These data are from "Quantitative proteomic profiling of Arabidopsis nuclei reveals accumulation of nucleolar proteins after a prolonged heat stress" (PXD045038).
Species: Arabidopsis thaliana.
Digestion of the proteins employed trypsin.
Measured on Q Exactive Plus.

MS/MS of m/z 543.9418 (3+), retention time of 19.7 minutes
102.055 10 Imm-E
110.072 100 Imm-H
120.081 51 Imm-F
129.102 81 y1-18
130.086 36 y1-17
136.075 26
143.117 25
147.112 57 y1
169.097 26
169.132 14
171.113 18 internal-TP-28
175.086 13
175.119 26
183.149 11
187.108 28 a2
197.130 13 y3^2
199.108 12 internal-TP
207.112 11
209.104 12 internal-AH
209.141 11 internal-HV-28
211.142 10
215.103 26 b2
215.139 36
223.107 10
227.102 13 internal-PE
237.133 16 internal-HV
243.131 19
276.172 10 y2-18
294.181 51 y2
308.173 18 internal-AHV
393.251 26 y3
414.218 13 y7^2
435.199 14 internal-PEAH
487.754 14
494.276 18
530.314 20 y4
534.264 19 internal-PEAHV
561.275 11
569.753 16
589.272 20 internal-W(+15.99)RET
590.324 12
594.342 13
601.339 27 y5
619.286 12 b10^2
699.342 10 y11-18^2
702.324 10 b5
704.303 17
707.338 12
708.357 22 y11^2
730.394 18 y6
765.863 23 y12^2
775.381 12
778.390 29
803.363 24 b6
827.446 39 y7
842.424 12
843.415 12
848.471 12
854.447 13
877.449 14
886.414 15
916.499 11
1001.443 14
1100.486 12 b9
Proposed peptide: VDW(+15.99)RETPEAHVFK
Probability correct: 0.70
Measured neutral mass: 1628.804 Da